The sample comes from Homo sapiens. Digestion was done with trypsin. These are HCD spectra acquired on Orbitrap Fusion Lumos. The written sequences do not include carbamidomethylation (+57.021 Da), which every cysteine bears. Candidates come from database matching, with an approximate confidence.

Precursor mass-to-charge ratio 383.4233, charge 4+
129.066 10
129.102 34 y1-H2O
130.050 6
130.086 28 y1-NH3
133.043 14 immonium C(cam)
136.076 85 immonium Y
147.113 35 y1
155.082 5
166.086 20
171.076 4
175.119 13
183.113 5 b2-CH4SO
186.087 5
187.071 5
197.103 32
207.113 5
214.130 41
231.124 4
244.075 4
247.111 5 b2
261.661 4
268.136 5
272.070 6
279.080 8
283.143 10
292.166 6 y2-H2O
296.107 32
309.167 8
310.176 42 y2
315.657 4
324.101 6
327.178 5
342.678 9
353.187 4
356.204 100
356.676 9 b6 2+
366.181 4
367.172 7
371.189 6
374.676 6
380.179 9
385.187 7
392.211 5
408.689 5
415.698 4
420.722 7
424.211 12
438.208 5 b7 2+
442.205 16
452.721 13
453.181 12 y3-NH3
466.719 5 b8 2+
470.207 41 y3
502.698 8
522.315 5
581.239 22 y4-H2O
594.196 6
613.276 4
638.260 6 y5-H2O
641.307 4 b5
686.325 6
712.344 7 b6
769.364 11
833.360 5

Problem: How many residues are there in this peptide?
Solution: Its length is 12 residues.

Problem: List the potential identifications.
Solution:
1) VM[Oxidation]KHEAYGECYK: confident

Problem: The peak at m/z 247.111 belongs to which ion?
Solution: The identity of the m/z 247.111 peak is b2: the first 2 residues (VM), charge 1+.

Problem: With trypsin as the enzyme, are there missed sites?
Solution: After K3; 1 in total.